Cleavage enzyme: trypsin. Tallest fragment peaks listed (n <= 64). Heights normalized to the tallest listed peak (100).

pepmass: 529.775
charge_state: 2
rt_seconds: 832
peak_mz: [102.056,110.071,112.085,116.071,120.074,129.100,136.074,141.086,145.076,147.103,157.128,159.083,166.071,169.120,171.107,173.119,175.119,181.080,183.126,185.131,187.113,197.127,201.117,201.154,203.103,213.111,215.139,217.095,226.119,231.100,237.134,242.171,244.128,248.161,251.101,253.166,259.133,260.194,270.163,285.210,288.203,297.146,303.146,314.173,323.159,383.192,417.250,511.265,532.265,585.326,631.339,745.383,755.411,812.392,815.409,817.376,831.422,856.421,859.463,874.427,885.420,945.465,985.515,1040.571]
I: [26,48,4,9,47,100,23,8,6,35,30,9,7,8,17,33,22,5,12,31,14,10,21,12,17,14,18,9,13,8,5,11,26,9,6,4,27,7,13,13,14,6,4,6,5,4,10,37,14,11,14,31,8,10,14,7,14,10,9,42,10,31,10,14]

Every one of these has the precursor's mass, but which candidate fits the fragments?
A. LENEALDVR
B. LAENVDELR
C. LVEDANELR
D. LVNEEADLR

Candidate B. Matched fragment ions of the b and y series: 2 for A, 10 for B, 4 for C and 3 for D.

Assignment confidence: near certain, 99%
Matched peaks: 102.056 Imm-E; 175.119 y1; 185.131 b2; 288.203 y2; 314.173 b3; 417.250 y3; 532.265 y4; 631.339 y5; 745.383 y6; 856.421 y7-H2O; 874.427 y7; 945.465 y8